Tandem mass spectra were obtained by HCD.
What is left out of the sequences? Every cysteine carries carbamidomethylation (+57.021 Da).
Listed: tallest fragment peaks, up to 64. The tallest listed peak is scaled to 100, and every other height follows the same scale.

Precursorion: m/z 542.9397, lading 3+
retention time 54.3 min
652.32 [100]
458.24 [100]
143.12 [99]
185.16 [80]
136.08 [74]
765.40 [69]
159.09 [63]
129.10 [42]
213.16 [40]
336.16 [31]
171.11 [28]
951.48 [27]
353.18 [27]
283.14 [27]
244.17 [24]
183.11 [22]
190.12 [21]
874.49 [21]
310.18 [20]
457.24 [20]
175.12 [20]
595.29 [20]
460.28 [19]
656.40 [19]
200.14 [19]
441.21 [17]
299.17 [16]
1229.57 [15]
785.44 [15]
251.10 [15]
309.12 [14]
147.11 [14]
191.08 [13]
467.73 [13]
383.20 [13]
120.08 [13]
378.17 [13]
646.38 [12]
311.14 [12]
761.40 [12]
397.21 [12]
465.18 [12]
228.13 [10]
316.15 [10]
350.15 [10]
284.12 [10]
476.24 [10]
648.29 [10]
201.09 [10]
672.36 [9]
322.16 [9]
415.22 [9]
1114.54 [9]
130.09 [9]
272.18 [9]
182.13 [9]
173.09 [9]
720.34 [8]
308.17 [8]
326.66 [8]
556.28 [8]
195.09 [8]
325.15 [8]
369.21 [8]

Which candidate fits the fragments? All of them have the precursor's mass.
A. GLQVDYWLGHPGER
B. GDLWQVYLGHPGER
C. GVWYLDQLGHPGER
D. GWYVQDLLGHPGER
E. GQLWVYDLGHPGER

A fits best. Count of matched b and y ions: 13 for A, 7 for B, 7 for C, 7 for D and 8 for E.

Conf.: firm
Matched peaks:
ion	m/z
imm. Y	136.08
a2	143.12
imm. W	159.09
b2	171.11
y1	175.12
int. GH	195.09
int. QV-CO	200.14
int. QV	228.13
int. PGE	284.12
b3	299.17
int. LGH	308.17
int. YW-CO	322.16
y6²⁺	326.66
int. YW	350.15
int. VDY	378.17
y7²⁺	383.20
y4-NH3	441.21
y4	458.24
int. DYW	465.18
y8-NH3²⁺	467.73
y8²⁺	476.24
y5	595.29
y6	652.32
y12-NH3²⁺	720.34
y7	765.40
y8	951.48
y9	1114.54
y10	1229.57